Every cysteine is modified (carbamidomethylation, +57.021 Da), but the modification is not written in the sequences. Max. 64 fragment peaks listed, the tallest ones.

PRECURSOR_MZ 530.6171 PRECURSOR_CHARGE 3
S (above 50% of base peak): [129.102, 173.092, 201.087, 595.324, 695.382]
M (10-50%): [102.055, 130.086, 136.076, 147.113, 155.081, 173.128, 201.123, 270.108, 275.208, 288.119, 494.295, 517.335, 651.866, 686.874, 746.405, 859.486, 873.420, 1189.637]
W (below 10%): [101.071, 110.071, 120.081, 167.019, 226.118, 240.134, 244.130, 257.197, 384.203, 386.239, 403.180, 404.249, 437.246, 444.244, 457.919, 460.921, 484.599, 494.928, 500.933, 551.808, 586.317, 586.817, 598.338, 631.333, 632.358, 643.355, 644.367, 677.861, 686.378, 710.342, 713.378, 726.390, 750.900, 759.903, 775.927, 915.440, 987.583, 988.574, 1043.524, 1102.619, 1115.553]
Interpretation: AESLSDKLNDLEKK (99%)
Modified residues: none; Theoretical neutral mass: 1588.8308 Da; Error: -0.8 ppm; Intensity explained: 82%; Source protein: Citron Rho-interacting kinase (CIT, O14578); Protein's organism: Homo sapiens; Measured neutral mass: 1588.829 Da
Explained peaks: 102.055 -> imm(E), 129.102 -> y1-H2O, 130.086 -> y1-NH3, 147.113 -> y1, 173.092 -> a2, 173.128 -> internal SL-CO, 201.087 -> b2, 201.123 -> internal SL, 244.130 -> internal DK, 257.197 -> y2-H2O, 270.108 -> b3-H2O, 275.208 -> y2, 288.119 -> b3, 386.239 -> y3-H2O, 403.180 -> internal SLSD, 404.249 -> y3, 444.244 -> internal LSDK, 494.295 -> y8^2, 517.335 -> y4, 551.808 -> y9^2, 586.317 -> y10-H2O^2, 586.817 -> y10-NH3^2, 595.324 -> y10^2, 632.358 -> y5, 643.355 -> y11-NH3^2, 651.866 -> y11^2, 686.378 -> y12-H2O^2, 686.874 -> y12-NH3^2, 695.382 -> y12^2, 746.405 -> y6, 750.900 -> y13-H2O^2, 759.903 -> y13^2, 859.486 -> y7, 987.583 -> y8, 1102.619 -> y9, 1189.637 -> y10

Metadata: Species: Homo sapiens. Protease used: trypsin. Peptides were fragmented with HCD.